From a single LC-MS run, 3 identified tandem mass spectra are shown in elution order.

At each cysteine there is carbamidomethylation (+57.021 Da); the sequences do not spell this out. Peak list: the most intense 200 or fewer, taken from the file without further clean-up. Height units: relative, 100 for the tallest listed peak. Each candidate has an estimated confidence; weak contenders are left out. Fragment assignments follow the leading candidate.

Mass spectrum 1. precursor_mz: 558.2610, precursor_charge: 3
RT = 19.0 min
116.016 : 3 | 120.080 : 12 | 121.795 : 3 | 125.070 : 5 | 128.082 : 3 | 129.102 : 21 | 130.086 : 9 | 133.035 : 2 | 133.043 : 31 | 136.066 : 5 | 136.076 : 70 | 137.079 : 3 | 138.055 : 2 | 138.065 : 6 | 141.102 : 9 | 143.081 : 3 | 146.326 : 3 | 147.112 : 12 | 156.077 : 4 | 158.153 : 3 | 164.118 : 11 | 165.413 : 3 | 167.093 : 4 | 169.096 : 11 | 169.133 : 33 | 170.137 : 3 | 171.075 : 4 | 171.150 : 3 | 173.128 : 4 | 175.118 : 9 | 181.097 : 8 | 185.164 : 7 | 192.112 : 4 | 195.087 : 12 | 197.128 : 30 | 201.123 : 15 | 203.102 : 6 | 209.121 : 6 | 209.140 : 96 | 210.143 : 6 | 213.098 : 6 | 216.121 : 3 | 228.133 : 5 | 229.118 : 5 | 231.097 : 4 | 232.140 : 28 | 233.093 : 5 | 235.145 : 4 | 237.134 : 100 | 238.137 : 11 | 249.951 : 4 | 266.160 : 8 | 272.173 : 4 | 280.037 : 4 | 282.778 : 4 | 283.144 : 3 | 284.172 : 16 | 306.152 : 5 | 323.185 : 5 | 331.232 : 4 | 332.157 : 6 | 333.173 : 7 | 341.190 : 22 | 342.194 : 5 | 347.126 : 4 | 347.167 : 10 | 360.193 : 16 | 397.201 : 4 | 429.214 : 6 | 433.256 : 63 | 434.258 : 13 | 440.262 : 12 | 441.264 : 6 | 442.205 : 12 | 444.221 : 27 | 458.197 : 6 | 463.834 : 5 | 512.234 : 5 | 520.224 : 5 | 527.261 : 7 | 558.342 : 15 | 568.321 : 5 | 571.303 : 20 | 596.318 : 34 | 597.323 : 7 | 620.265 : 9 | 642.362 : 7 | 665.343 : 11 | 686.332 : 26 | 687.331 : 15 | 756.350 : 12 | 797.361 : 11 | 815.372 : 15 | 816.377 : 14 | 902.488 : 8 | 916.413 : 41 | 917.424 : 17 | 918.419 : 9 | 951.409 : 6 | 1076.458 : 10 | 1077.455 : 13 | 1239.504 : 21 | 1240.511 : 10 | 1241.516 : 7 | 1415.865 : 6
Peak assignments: 147.112 y1 +K, 284.172 y2 +H, 341.190 y3 +G, 440.262 y4 +V, 571.303 y5 +M, 686.332 y6 +D, 815.372 y7 +E, 916.413 y8 +T, 1076.458 y9 +C, 1239.504 y10 +Y, 620.265 y10^2, 237.134 b2 +HV, 433.256 b4 +PV, 596.318 b5 +Y, 756.350 b6 +C, 129.102 y1-H2O, 130.086 y1-NH3, 266.160 y2-H2O, 323.185 y3-H2O, 797.361 y7-H2O, 209.140 a2, 568.321 a5, 167.093 internal GH-CO, 169.133 internal VP-CO, 195.087 internal GH, 197.128 internal VP, 203.102 internal TE-CO, 231.097 internal TE, 360.193 internal PVY, 520.224 internal PVYC, 133.043 Imm-C(cam), 136.076 Imm-Y, 137.079 Imm-Y M+1, 170.137 internal VP-CO M+1, 210.143 a2 M+1, 238.137 b2 M+1, 342.194 y3 M+1, 434.258 b4 M+1, 441.264 y4 M+1, 597.323 b5 M+1, 687.331 y6 M+1, 816.377 y7 M+1, 917.424 y8 M+1, 1077.455 y9 M+1, 1240.511 y10 M+1, 1241.516 y10 M+2
Best candidate: HVPVYCTEDMVGHK with an M+1 precursor
ID confidence: secure
Also possible: n/a
Elemental formula: C72H110N20O22S2

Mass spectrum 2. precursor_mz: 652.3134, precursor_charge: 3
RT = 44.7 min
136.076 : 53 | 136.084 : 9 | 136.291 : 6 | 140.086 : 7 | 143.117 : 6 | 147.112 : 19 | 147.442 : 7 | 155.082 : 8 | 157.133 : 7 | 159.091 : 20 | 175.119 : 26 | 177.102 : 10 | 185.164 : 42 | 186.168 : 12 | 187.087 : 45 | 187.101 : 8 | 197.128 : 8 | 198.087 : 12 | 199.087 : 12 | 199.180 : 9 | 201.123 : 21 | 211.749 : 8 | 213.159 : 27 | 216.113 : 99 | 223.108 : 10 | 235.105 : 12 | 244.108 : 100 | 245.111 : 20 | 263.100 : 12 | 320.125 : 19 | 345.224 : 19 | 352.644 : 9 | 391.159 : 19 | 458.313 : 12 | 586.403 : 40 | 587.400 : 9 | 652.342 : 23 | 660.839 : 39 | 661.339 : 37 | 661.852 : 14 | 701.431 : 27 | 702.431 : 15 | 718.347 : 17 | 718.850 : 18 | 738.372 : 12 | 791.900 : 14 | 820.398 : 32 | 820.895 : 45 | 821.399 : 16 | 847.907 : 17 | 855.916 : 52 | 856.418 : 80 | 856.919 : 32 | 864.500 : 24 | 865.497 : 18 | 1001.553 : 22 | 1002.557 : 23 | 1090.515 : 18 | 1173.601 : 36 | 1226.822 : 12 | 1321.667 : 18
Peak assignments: 175.119 y1 +R, 345.224 y3 +GI, 458.313 y4 +L, 586.403 y5 +K, 701.431 y6 +D, 864.500 y7 +Y, 1001.553 y8 +H, 1173.601 y10 +GD, 660.839 y11^2 +F, 718.347 y12^2 +D, 820.398 y14^2 +GF, 855.916 y15^2 +A, 244.108 b2 +GW, 216.113 a2, 320.125 internal GFD, 391.159 internal AGFD, 136.076 Imm-Y, 159.091 Imm-W, 245.111 b2 M+1, 661.339 y11^2 M+1, 702.431 y6 M+1, 718.850 y12^2 M+1, 820.895 y14^2 M+1, 821.399 y14^2 M+2, 856.418 y15^2 M+1, 856.919 y15^2 M+2, 865.497 y7 M+1, 1002.557 y8 M+1
Best candidate: GWAGFDFGDHYDKLGIR with an M+1 precursor
ID confidence: secure
Also possible: n/a
Elemental formula: C91H124N24O25

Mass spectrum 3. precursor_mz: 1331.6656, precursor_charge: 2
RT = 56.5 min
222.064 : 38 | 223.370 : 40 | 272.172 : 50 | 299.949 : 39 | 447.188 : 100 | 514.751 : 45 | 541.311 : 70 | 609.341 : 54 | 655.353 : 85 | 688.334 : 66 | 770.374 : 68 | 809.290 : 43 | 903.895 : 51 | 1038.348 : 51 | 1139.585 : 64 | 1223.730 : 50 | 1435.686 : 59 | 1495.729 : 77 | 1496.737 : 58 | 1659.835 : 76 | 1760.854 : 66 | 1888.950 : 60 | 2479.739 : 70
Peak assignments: 272.172 y2 +PR, 541.311 y5 +PTA, 655.353 y6 +N, 770.374 y7 +D, 1139.585 y11, 1495.729 y14 +QDI, 1760.854 b16-H2O, 447.188 internal PYGE, 688.334 internal PYGEIQ, 1496.737 y14 M+1
Best candidate: TIPYGEIQTYQDIANAIDNPTAPR with an M+1 precursor
ID confidence: probable
Also possible: n/a
Elemental formula: C117H181N31O40

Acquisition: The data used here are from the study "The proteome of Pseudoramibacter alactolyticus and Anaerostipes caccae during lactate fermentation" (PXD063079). The study covers Anaerostipes caccae and Pseudoramibacter alactolyticus. Experimental condition: material: cells; time: mid-exponential phase. Peptides were generated by digestion with trypsin. Acquisition details: instrument Q Exactive, fragmentation HCD.